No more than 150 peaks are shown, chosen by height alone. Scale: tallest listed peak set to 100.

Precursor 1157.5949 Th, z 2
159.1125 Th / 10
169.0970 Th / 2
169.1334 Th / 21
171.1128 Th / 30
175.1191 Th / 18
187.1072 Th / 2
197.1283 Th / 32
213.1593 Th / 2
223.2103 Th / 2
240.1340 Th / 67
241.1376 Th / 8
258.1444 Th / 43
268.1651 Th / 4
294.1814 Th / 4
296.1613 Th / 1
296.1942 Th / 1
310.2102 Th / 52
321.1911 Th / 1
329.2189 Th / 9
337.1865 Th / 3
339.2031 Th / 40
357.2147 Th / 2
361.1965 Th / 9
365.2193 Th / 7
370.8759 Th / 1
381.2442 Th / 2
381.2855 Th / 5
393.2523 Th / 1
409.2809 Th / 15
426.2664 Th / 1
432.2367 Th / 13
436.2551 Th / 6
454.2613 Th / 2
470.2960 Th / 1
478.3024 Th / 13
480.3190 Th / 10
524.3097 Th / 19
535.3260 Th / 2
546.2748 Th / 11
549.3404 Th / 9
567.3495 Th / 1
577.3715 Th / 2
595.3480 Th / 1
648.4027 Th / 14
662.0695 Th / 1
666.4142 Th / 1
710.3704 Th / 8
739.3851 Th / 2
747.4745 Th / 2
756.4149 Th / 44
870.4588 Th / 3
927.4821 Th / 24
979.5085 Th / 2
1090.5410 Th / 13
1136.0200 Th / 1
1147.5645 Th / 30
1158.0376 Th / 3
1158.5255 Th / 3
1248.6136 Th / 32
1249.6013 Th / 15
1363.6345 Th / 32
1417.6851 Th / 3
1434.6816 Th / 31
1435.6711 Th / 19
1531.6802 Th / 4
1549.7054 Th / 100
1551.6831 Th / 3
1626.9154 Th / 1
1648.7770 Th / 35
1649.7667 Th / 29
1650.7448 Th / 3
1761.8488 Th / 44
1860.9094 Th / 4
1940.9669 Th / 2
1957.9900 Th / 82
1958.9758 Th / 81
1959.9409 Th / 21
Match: AVSVPVLVDADTGYGNPLNAWR
Confidence in the match: 0.99
Elemental formula: C104H160N28O32
Calculated monoisotopic mass: 2313.1753 Da
Share of listed intensity explained: 80%
Taxon: Nitrososphaera viennensis
Neutral mass: 2313.175 Da
Residues whose order the peaks leave open: A1-V2, P17-L18
Peak labels: y1+ = 175.1191; y2+ = 361.1965; y3+ = 432.2367; y4+ = 546.2748; y6+ = 756.4149; y7+ = 870.4588; y8+ = 927.4821; y9+ = 1090.5410; y10+ = 1147.5645; y11+ = 1248.6136; y12+ = 1363.6345; y13+ = 1434.6816; y14+ = 1549.7054; y15+ = 1648.7770; y16+ = 1761.8488; y17+ = 1860.9094; y18+ = 1957.9900; y18++ = 979.5085; b2+ = 171.1128; b3+ = 258.1444; b4+ = 357.2147; b5+ = 454.2613; b7+ = 666.4142; y6-NH3+ = 739.3851; y14-H2O+ = 1531.6802; y18-NH3+ = 1940.9669; b3-H2O+ = 240.1340; b4-H2O+ = 339.2031; b5-H2O+ = 436.2551; b6-H2O+ = 535.3260; b7-H2O+ = 648.4027; b8-H2O+ = 747.4745; a4+ = 329.2189; internal VS-CO = 159.1125; internal VS-H2O = 169.0970; internal VP-CO = 169.1334; internal VS = 187.1072; internal VP = 197.1283; internal VL = 213.1593; internal VPV = 296.1942; internal PVL = 310.2102; internal VPVL = 409.2809; internal PVLVD = 524.3097; internal PVLVDA = 595.3480; b3-H2O+ iso1 = 241.1376; y15+ iso1 = 1649.7667

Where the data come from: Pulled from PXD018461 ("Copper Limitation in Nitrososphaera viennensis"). The sample was obtained from Nitrososphaera viennensis EN76. Conditions of this sample: strain: EN76; material: cells; treatment: copper limitation (TETA chelator); time: 13 days; extract: TRIzol protein extract. Proteins were subjected to digestion with trypsin. Analysis was carried out on Q Exactive Plus. These are deconvoluted peaks, so an ion of higher charge, the precursor included, can appear at its 1+ m/z.